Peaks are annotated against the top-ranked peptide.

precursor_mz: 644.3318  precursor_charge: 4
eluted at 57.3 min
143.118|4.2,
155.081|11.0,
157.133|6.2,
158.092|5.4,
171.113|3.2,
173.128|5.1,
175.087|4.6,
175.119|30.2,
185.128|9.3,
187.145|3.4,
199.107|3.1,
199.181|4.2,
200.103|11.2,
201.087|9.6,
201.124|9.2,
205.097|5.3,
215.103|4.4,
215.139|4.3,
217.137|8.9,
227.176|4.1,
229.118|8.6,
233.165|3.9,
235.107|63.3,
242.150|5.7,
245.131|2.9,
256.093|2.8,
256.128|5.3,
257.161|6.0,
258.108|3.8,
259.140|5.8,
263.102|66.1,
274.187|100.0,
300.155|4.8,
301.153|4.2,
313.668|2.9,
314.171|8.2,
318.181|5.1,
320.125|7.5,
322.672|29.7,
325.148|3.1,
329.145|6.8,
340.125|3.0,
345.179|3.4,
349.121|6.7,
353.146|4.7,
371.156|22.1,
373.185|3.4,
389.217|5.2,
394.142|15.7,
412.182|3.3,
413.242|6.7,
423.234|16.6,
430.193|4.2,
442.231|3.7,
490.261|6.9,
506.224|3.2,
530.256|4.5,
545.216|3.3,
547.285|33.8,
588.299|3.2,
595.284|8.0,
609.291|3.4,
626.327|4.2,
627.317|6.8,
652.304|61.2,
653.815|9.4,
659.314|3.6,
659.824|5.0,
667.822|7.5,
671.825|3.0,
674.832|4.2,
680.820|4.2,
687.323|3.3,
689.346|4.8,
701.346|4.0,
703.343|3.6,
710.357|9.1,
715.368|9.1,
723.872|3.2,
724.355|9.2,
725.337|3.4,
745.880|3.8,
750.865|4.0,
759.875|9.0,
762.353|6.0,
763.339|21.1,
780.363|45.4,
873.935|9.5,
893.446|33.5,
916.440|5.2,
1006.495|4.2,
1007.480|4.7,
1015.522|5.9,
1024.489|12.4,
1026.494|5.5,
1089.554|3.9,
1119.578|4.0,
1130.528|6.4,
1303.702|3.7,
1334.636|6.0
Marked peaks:
y1-NH3: 158.092
y1: 175.119
b3: 200.103
int(PGT): 256.128
y2-NH3: 257.161
int(GAE): 258.108
y2: 274.187
int(ALD): 300.155
a4: 301.153
y6-H2O++: 313.668
int(GFL): 318.181
int(DGF): 320.125
y6++: 322.672
b4: 329.145
int(TDK): 345.179
int(PGTD): 371.156
y3: 389.217
b5-H2O: 412.182
int(LALD): 413.242
b5: 430.193
y4: 490.261
y5-NH3: 530.256
b6: 545.216
y5: 547.285
y6-H2O: 626.327
y6-NH3: 627.317
b13++: 667.822
y7: 715.368
b14++: 724.355
b15-H2O++: 750.865
b15++: 759.875
b17++: 873.935
b9: 916.440
b10: 1015.522
b11: 1130.528
b13: 1334.636
Call: AGAETDKKDVDGFLALDLAPGTDVR, 99%
PTMs: none
Chemical formula: C111H180N30O40
Calculated mass: 2573.2973 Da
Cleavages seen: 18 of 24
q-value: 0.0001
Protein match: Uncharacterized protein (MMYC01_205895, A0A175VW14)
Protein positions: 198-222

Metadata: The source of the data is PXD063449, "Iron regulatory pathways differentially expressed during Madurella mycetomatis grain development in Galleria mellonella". The material is from Madurella mycetomatis. The sample: strain: MM55; material: mycelia; treatment: iron limitation; time: 7 days; medium: iron-deplete yeast nitrogen base with glucose and glutamine, pH 6.5; extract: SDS lysate, FASP tryptic digest. The proteins had been digested by trypsin. The mass spectrometer used was Q Exactive, with HCD as the fragmentation method.